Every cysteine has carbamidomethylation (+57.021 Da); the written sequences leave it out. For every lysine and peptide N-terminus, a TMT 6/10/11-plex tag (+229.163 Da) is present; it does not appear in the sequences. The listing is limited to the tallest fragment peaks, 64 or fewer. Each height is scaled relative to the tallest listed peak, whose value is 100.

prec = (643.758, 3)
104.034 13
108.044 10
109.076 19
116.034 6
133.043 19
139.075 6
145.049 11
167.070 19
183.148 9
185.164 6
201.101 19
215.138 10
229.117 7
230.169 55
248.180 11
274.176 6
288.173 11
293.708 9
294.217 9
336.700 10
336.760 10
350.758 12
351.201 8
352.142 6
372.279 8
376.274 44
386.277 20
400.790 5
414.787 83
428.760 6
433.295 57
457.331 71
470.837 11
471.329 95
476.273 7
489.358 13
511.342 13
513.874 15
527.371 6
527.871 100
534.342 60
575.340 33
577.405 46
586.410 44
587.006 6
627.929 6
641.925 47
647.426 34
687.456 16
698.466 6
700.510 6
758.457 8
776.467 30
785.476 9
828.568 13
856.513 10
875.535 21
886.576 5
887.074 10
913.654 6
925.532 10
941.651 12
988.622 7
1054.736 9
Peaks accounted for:
376.274	y1 +K
433.295	y2 +G
534.342	y3 +T
647.426	y4 +L
776.467	y5 +E
875.535	y6 +V
988.622	y7 +L
294.217	b1++ +K
700.510	b2 +L
350.758	b2++
386.277	b3++ +A
828.568	b4 +G
414.787	b4++
941.651	b5 +I
471.329	b5++
1054.736	b6 +L
527.871	b6++
577.405	b7++ +V
641.925	b8++ +E
698.466	b9++ +L
758.457	y5-H2O
913.654	a5
215.138	internal-LT
229.117	internal-VE
230.169	tag ion
Possible sequences:
1. KLAGILVELTGK	almost certain
PTMs: only the fixed ones
Molecular formula: C81[13C]12H164N17[15N]3O22
Calculated mass: 1928.2643 Da
Explained intensity: 61%
Protein match: Bifunctional ligase/repressor BirA (birA, P06709)

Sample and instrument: The material is from Mus musculus. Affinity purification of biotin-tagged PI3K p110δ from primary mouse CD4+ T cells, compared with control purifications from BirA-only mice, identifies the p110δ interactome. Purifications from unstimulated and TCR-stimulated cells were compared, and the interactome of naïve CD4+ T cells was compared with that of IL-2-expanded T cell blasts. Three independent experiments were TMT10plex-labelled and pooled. The sample: material: CD4+ T cell blasts; extract: streptavidin affinity purification; mixed: p110δ-AviTag vs control pull-down, unstimulated vs TCR-stimulated. enzyme=trypsin. Peptides were fragmented with HCD and the spectra were recorded on Q Exactive Plus.